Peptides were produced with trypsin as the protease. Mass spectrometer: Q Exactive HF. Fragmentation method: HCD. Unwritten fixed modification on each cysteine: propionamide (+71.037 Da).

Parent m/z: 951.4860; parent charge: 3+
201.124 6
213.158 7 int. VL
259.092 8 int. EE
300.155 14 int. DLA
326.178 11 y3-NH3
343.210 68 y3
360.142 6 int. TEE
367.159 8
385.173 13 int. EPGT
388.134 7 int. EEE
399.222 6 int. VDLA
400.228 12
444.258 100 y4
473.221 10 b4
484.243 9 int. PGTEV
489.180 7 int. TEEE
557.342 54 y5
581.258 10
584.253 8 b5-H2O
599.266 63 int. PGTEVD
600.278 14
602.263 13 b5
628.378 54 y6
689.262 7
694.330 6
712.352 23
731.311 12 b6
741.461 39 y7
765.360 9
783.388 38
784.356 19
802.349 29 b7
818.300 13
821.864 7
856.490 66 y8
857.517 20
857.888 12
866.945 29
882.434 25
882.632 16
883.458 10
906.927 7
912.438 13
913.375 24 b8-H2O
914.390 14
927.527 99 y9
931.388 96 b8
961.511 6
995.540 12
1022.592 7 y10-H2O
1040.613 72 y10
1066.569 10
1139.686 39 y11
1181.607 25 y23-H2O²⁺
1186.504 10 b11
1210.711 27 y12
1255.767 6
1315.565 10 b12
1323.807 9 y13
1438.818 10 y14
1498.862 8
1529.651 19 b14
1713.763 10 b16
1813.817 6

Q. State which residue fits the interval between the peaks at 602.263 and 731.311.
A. That is a gap of 129.048, so it matches glutamate (E) (residue mass 129.043).

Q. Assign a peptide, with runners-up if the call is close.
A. {"LTEEEEAEPGTEVDLAVLADLALTPAR": "almost certain, 99%"}

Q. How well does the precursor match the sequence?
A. Computed m/z 951.4852, giving +0.8 ppm error.

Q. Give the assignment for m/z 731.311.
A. The ion b6 gives the peak at m/z 731.311; it corresponds to the first 6 residues (LTEEEE), charge 1+.

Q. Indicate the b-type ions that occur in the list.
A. b4, b5, b6, b7, b8, b11, b12, b14 and b16.